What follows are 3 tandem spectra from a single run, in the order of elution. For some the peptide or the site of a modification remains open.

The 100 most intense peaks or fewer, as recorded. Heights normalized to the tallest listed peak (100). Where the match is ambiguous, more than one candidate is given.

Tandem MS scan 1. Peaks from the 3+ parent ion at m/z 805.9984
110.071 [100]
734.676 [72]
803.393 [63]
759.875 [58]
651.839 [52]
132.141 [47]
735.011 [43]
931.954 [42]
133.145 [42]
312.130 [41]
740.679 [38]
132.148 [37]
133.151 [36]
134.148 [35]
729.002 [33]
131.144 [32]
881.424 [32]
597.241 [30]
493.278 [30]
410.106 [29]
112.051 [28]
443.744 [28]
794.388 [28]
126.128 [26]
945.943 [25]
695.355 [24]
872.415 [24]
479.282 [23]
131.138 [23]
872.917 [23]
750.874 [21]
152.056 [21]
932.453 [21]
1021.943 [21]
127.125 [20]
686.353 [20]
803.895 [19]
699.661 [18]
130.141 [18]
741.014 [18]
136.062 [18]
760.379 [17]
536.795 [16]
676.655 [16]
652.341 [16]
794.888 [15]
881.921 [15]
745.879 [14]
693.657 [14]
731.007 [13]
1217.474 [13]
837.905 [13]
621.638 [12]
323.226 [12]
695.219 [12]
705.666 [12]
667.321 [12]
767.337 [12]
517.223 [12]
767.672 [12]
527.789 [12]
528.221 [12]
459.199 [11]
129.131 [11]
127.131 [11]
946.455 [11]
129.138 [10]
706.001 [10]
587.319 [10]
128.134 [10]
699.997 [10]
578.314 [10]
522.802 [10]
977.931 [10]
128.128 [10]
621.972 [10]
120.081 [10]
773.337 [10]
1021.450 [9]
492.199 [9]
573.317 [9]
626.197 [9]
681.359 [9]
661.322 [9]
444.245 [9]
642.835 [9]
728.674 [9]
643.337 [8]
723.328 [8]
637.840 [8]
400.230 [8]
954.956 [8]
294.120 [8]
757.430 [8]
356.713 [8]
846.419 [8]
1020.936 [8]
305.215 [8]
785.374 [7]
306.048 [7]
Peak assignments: y3 at 410.106; b4++ at 356.713; b5++ at 400.230; b6++ at 443.744; b7++ at 493.278; b8++ at 536.795; b9++ at 587.319; b10++ at 651.839; b11++ at 695.355; b12++ at 759.875; b13++ at 803.393; y3-H3PO4 at 312.130; y4-H3PO4 at 459.199; y5-H2O at 626.197; b8-H2O++ at 527.789; b9-H2O++ at 578.314; b10-H2O++ at 642.835; b11-H2O++ at 686.353; b12-H2O++ at 750.874; b13-H2O++ at 794.388; b14-H3PO4++ at 837.905; b15-H3PO4++ at 881.424; b16-H3PO4++ at 954.956; precursor-H3PO4+++ at 773.337; imm H at 110.071; imm F at 120.081; cleaved tag at 305.215; reporter ion at 126.128; reporter ion at 127.125; reporter ion at 127.131; reporter ion at 128.128; reporter ion at 128.134; reporter ion at 129.131; reporter ion at 129.138; reporter ion at 130.141; reporter ion at 131.138; reporter ion at 131.144; reporter ion at 132.141; reporter ion at 132.148; reporter ion at 133.145; reporter ion at 133.151; reporter ion at 134.148; b6++ isotope at 444.245; b10-H2O++ isotope at 643.337; b10++ isotope at 652.341; b12++ isotope at 760.379; b13-H2O++ isotope at 794.888; b13++ isotope at 803.895; b15-H3PO4++ isotope at 881.921
Proposed peptide: [+304.2071]-RGGHSSVSTESESS[+79.9663]SFHS[+79.9663]S (low, 40%); [+304.2071]-RGGHSSVSTESESSS[+79.9663]FHS[+79.9663]S (very low, 30%); [+304.2071]-RGGHSSVSTESES[+79.9663]SSFHS[+79.9663]S (very low, 20%)
Protein: C-X-C chemokine receptor type 4 (CXCR4, P61073) | Position in protein: 334-352 | Taxon: Homo sapiens

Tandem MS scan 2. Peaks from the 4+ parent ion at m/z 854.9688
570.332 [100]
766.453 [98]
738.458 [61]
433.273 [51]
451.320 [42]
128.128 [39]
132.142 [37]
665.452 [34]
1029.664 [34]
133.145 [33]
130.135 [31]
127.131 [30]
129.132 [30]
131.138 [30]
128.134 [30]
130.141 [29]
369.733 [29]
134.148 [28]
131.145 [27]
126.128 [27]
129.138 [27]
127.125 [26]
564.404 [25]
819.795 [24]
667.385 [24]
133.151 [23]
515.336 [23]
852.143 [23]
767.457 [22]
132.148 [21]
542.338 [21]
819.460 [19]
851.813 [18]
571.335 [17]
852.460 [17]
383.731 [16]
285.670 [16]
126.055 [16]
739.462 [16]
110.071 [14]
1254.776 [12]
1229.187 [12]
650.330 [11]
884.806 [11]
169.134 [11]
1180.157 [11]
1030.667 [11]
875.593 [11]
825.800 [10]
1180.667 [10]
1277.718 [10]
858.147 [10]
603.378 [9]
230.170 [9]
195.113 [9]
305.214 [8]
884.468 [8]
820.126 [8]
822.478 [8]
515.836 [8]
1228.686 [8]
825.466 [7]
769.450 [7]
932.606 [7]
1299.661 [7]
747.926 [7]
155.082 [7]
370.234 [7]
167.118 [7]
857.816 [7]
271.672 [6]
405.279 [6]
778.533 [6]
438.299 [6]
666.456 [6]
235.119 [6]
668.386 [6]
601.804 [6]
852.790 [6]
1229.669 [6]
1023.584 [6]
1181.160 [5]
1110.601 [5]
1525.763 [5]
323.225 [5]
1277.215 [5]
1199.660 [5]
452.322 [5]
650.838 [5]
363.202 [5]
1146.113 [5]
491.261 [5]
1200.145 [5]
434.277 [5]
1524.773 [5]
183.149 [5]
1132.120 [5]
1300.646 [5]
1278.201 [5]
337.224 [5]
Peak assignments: y1 at 451.320; y2 at 564.404; y3 at 665.452; y4 at 778.533; y5 at 875.593; y5++ at 438.299; y6 at 932.606; y7 at 1029.664; y7++ at 515.336; y10 at 1254.776; y22+++ at 884.468; b1 at 433.273; b2 at 570.332; b2++ at 285.670; b3 at 667.385; b4 at 766.453; b4++ at 383.731; y20-H3PO4++ at 1180.157; y21-H3PO4++ at 1228.686; y22-H3PO4++ at 1277.215; a1 at 405.279; a2 at 542.338; a4 at 738.458; int(PG) at 155.082; int(PP-CO) at 167.118; int(PP) at 195.113; int(HP) at 235.119; int(PPPA) at 363.202; int(PPPAQ) at 491.261; imm H at 110.071; cleaved tag at 305.214; reporter ion at 126.128; reporter ion at 127.125; reporter ion at 127.131; reporter ion at 128.128; reporter ion at 128.134; reporter ion at 129.132; reporter ion at 129.138; reporter ion at 130.135; reporter ion at 130.141; reporter ion at 131.138; reporter ion at 131.145; reporter ion at 132.142; reporter ion at 132.148; reporter ion at 133.145; reporter ion at 133.151; reporter ion at 134.148; b1 isotope at 434.277; y1 isotope at 452.322; y7++ isotope at 515.836; b2 isotope at 571.335; y3 isotope at 666.456; b3 isotope at 668.386; a4 isotope at 739.462; b4 isotope at 767.457; y22+++ isotope at 884.806; y7 isotope at 1030.667; y20-H3PO4++ isotope at 1180.667; y20-H3PO4++ 2nd isotope at 1181.160; y21-H3PO4++ isotope at 1229.187; y22-H3PO4++ isotope at 1277.718
Proposed peptide: [+304.2071]-QHPVPPPAQNQNQVRS[+79.9663]PGAPGPLTLK[+304.2071] (high, 99%)
Modified residues: a TMTpro tag on the N-terminus, phosphorylation on S16 and a TMTpro tag on K26 | Protein: Zyxin (ZYX, Q15942) | Position in protein: 329-354 | Taxon: Homo sapiens

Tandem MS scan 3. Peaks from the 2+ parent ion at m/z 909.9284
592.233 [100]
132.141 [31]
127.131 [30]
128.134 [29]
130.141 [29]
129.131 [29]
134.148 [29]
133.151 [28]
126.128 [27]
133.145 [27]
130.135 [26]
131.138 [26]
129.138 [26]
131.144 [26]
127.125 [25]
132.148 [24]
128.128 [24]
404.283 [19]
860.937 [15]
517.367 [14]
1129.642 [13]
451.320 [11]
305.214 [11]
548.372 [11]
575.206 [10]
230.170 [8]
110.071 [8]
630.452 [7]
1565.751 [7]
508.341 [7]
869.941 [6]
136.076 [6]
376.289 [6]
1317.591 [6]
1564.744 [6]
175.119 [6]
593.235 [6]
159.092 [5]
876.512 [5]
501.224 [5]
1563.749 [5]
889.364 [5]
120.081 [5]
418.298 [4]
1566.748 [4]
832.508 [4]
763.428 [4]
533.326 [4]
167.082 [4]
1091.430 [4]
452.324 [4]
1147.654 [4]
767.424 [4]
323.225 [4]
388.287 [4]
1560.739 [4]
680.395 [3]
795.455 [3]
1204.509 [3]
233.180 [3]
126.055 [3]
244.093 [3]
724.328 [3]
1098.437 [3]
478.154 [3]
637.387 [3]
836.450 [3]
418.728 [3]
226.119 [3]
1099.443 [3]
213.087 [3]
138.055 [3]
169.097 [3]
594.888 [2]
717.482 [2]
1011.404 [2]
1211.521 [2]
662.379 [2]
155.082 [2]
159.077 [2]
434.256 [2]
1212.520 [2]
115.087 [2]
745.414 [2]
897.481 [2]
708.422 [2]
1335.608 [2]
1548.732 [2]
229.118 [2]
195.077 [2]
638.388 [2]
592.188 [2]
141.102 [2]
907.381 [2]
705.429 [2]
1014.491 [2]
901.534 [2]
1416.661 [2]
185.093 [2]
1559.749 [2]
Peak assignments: y1 at 175.119; y4 at 592.233; b1 at 404.283; b2 at 517.367; b3 at 630.452; b4 at 717.482; b5 at 832.508; y3-NH3 at 478.154; y4-NH3 at 575.206; y7-H3PO4 at 889.364; y9-H3PO4 at 1091.430; y10-H3PO4 at 1204.509; y11-H3PO4 at 1317.591; b6-H3PO4 at 901.534; b8-H3PO4 at 1129.642; a1 at 376.289; precursor-H3PO4++ at 860.937; int(DP-CO) at 185.093; int(DP) at 213.087; int(LD) at 229.118; cleaved tag at 305.214; reporter ion at 126.128; reporter ion at 127.125; reporter ion at 127.131; reporter ion at 128.128; reporter ion at 128.134; reporter ion at 129.131; reporter ion at 129.138; reporter ion at 130.135; reporter ion at 130.141; reporter ion at 131.138; reporter ion at 131.144; reporter ion at 132.141; reporter ion at 132.148; reporter ion at 133.145; reporter ion at 133.151; reporter ion at 134.148; y4 isotope at 593.235
Proposed peptide: [+304.2071]-VLISDS[+79.9663]LDPC[+57.0215]C[+57.0215]R (high, 99%)
Modified residues: a TMTpro tag on the N-terminus, phosphorylation on S6, carbamidomethylation on C10 and carbamidomethylation on C11 | Protein: D-3-phosphoglycerate dehydrogenase (PHGDH, O43175) | Position in protein: 9-20 | Taxon: Homo sapiens
Likely co-fragmented peptide: [+304.2071]-EVFSSC[+57.0215]SSEVVLSGDDEEYQR [z=3] - b2 at 533.326; b3 at 680.395; y5 at 724.328; b4 at 767.424; y8 at 1011.404; b6 at 1014.491; y9 at 1098.437; y10 at 1211.521; b10 at 1416.661

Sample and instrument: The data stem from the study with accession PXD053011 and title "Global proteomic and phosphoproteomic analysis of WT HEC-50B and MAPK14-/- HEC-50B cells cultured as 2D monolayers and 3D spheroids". The origin of the sample is Homo sapiens. Sample details: strain: HEC-50B; material: cells; time: 12 days culture; extract: phosphopeptides (Fe-NTA enrichment); mixed conditions: wild type and MAPK14 knockout, 2D monolayer and 3D spheroid; fraction: 2. The digest was prepared with trypsin. Instrument = Orbitrap Exploris 480; fragmentation = HCD.